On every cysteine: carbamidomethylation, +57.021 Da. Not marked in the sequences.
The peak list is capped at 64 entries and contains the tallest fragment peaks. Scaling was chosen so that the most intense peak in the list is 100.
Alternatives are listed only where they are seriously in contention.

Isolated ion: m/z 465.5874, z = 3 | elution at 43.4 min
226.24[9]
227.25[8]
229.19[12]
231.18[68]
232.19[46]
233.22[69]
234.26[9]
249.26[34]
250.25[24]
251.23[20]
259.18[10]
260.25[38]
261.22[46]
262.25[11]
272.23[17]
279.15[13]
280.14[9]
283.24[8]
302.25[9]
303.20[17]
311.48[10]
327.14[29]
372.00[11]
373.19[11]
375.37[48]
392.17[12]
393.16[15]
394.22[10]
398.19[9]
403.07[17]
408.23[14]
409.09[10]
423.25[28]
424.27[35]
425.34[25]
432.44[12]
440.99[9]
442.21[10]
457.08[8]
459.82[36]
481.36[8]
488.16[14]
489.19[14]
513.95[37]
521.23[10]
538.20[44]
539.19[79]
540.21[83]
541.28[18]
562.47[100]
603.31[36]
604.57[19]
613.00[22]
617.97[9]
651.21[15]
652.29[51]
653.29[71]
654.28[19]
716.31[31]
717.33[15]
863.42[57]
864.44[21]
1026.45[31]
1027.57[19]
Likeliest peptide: GLTPYFLHYGVK, 99%
Formula: C69H99N15O16; Calculated mass: 1393.7394 Da; Share of listed intensity explained: 31%; Protein: ESX secretion system protein YukC (yukC, P71070); Species: Bacillus subtilis; Precursor neutral mass: 1393.740 Da
Fragment ions:
303.20,y3 +GVK
603.31,y5 +HY
302.25,y5++
716.31,y6 +L
863.42,y7 +F
432.44,y7++
1026.45,y8 +Y
513.95,y8++
562.47,y9++ +P
375.37,y9+++
613.00,y10++ +T
272.23,b3 +GLT
229.19,y2-NH3
459.82,p-H2O+++
717.33,y6 iso1
864.44,y7 iso1
1027.57,y8 iso1

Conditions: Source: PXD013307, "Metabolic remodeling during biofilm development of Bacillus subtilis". In terms of species, the sample is from Bacillus subtilis subsp. subtilis NCIB 3610 = ATCC 6051 = DSM 10. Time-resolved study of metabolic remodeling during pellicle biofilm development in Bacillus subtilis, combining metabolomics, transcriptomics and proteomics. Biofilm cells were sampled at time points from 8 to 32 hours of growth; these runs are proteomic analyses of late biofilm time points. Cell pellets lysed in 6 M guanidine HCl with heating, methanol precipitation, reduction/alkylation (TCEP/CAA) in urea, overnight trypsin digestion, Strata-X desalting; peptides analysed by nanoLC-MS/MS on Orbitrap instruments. The sample: strain: NCIB 3610; material: pellicle biofilm cells; time: 32 h. The protein sample was treated with trypsin for digestion. MS2 fragmentation method: HCD. Fragment tolerance: 0.5 m/z.